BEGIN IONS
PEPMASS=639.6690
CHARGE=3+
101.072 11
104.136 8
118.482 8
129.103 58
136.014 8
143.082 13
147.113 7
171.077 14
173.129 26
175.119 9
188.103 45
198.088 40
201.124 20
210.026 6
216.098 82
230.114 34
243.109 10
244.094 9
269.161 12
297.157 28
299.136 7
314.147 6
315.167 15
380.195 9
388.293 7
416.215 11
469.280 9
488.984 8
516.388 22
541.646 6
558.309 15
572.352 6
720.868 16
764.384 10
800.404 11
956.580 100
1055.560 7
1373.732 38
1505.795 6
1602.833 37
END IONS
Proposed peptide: NTVTQSASGDPEVDKKIK, probability 0.90
Formula: C80H137N23O31 | Calculated monoisotopic mass: 1915.9851 Da | Intensity explained: 73% | Bonds covered: 8 of 17 | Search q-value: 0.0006 | Protein match: Eukaryotic translation initiation factor 2A (Eif2a, Q8BJW6) | Organism: Mus musculus
Fragment ions:
imm. Q	101.072
y1-H2O	129.103
y1	147.113
internal-TV-CO	173.129
a2	188.103
b2-H2O	198.088
internal-TV	201.124
b2	216.098
internal-TQ	230.114
b3-H2O	297.157
b3	315.167
y3	388.293
b4	416.215
y4	516.388
y8	956.580
y13	1373.732
y15	1602.833

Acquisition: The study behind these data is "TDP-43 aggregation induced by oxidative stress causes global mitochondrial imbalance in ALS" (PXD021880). Sampled organism(s): Mus musculus. Proteins were digested with trypsin. The experiment used Q Exactive HF as its mass spectrometer. Fragments with a clear isotope pattern were recalculated as singly charged ions.